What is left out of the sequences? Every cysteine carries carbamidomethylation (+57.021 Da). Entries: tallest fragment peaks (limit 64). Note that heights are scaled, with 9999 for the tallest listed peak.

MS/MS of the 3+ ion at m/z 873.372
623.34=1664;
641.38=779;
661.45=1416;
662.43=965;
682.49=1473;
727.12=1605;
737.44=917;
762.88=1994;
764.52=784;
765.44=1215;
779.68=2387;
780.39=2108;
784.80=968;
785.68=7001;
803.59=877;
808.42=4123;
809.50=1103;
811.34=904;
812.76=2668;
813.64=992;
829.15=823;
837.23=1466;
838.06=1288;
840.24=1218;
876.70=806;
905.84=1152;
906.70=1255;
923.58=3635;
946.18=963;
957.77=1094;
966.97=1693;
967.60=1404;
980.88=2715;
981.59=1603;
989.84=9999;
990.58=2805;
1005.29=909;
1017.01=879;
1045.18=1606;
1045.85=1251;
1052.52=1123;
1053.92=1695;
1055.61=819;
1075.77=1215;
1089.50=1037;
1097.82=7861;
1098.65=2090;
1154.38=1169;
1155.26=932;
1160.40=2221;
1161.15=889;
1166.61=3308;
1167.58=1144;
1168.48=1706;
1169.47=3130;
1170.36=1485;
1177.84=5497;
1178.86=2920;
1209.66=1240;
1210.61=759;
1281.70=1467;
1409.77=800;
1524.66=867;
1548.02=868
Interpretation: TYCSEPEKVDKDNEDFQES[+27.9949]NR (80%)
Fragment assignments:
623.34=1664 [b5-H2O];
641.38=779 [n/a];
661.45=1416 [y5];
662.43=965 [n/a];
682.49=1473 [n/a];
727.12=1605 [b12++];
737.44=917 [n/a];
762.88=1994 [y12++];
764.52=784 [n/a];
765.44=1215 [n/a];
779.68=2387 [n/a];
780.39=2108 [n/a];
784.80=968 [n/a];
785.68=7001 [y19+++];
803.59=877 [n/a];
808.42=4123 [y6];
809.50=1103 [y6 M+1];
811.34=904 [n/a];
812.76=2668 [y13++];
813.64=992 [n/a];
829.15=823 [n/a];
837.23=1466 [n/a];
838.06=1288 [n/a];
840.24=1218 [n/a];
876.70=806 [y14++];
905.84=1152 [b15++];
906.70=1255 [n/a];
923.58=3635 [y7];
946.18=963 [n/a];
957.77=1094 [n/a];
966.97=1693 [n/a];
967.60=1404 [n/a];
980.88=2715 [n/a];
981.59=1603 [n/a];
989.84=9999 [y16++];
990.58=2805 [n/a];
1005.29=909 [n/a];
1017.01=879 [n/a];
1045.18=1606 [n/a];
1045.85=1251 [n/a];
1052.52=1123 [y8];
1053.92=1695 [y17++];
1055.61=819 [n/a];
1075.77=1215 [n/a];
1089.50=1037 [n/a];
1097.82=7861 [y18++];
1098.65=2090 [n/a];
1154.38=1169 [n/a];
1155.26=932 [n/a];
1160.40=2221 [n/a];
1161.15=889 [n/a];
1166.61=3308 [y9];
1167.58=1144 [y9 M+1];
1168.48=1706 [n/a];
1169.47=3130 [n/a];
1170.36=1485 [n/a];
1177.84=5497 [y19++];
1178.86=2920 [n/a];
1209.66=1240 [b10];
1210.61=759 [b10 M+1];
1281.70=1467 [y10];
1409.77=800 [y11];
1524.66=867 [y12];
1548.02=868 [n/a]

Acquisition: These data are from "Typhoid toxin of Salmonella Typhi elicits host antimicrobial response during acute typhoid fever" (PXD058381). Sampled organism(s): Homo sapiens. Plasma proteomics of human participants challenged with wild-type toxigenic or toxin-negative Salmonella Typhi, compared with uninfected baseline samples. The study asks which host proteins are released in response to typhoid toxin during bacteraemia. Conditions of this sample: material: blood plasma, immunodepleted of 14 abundant proteins. Proteins were cut into peptides with trypsin. Data were collected with CID fragmentation on LTQ Orbitrap Elite. Low-resolution MS/MS; allow 0.5 m/z on fragment masses.